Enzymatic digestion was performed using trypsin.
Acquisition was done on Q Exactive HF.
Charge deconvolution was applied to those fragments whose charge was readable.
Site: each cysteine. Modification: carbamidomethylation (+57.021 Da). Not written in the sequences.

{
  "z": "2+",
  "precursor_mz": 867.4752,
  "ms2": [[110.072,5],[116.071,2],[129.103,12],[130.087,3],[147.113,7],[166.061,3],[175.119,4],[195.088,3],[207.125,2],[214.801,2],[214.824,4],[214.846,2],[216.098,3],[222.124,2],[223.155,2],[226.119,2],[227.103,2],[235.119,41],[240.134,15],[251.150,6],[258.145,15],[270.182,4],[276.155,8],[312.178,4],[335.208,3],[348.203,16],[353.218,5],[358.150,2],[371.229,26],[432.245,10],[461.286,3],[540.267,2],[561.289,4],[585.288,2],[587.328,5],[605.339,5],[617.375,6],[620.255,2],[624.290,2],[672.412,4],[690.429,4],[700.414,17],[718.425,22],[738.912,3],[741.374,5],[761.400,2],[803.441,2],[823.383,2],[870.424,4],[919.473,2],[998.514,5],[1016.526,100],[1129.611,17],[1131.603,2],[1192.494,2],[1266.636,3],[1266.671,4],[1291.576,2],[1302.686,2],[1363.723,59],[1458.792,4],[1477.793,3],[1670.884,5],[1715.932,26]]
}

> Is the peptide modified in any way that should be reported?
Yes, it is modified: deamidation on Q1.

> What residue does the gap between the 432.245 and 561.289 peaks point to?
That is a gap of 129.044, so it matches glutamate (E) (residue mass 129.043).

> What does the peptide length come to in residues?
16 residues long.

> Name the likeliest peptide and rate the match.
Q(deam)KLPHLPGTSIEGVEK - high, 95%

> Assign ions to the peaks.
147.113 -> y1 | 276.155 -> y2 | 432.245 -> y4 | 561.289 -> y5 | 761.400 -> y7 | 919.473 -> y9 | 1016.526 -> y10 | 1129.611 -> y11 | 1266.671 -> y12 | 1363.723 -> y13 | 738.912 -> y14^2+ | 258.145 -> b2 | 371.229 -> b3 | 605.339 -> b5 | 718.425 -> b6 | 1458.792 -> b14 | 129.103 -> y1-18 | 130.087 -> y1-17 | 998.514 -> y10-18 | 240.134 -> b2-18 | 353.218 -> b3-18 | 700.414 -> b6-18 | 690.429 -> a6 | 207.125 -> int PH-28 | 223.155 -> int HL-28 | 235.119 -> int PH | 251.150 -> int HL | 348.203 -> int LPH | 461.286 -> int LPHL | 585.288 -> int PGTSIE | 110.072 -> imm. H

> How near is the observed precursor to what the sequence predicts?
Referenced to the computed m/z of 867.4753, the error is -0.1 ppm.

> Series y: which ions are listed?
y1, y2, y4, y5, y7, y9, y10, y11, y12, y13 and y14.

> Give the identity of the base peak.
It is y10 at m/z 1016.526: the last 10 residues (PGTSIEGVEK), charge 1+.

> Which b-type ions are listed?
b2, b3, b5, b6 and b14.